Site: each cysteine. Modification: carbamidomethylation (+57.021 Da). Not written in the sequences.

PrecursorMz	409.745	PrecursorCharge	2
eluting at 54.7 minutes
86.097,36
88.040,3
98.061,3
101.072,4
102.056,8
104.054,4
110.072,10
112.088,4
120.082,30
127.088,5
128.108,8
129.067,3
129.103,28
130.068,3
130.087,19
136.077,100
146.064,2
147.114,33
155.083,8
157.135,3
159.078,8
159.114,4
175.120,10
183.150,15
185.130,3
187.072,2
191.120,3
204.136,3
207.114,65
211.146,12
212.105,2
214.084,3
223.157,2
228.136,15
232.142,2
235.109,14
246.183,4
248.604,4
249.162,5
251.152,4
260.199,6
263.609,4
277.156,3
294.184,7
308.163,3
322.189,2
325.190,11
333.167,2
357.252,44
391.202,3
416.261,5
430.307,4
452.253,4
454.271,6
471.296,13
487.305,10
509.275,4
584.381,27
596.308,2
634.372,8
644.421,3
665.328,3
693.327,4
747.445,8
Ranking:
1. AYLNPIK (high, 99%)
Theoretical neutral mass: 817.4698 Da
Share of listed intensity explained: 68%
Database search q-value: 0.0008
Taxon: Bombyx mori
Precursor neutral mass: 817.475 Da
Order not shown by the fragments: none
Annotation: L/I immonium (86.097) | y1-H2O (129.103) | y1-NH3 (130.087) | Y immonium (136.077) | y1 (147.114) | PI-CO internal (183.150) | a2 (207.114) | PI internal (211.146) | NP internal (212.105) | LN internal (228.136) | b2 (235.109) | YL-CO internal (249.162) | y2 (260.199) | YL internal (277.156) | LNP internal (325.190) | y3 (357.252) | YLN internal (391.202) | y4-NH3 (454.271) | y4 (471.296) | y5 (584.381) | y6 (747.445)

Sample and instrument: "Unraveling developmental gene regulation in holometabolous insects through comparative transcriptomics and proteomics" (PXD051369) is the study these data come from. Origin (species): Bombyx mori. Recorded for this sample: material: whole animal; time: egg, freshly laid (white); stage: egg. Protease: trypsin. The instrument was Orbitrap Exploris 480, and the fragmentation method was HCD.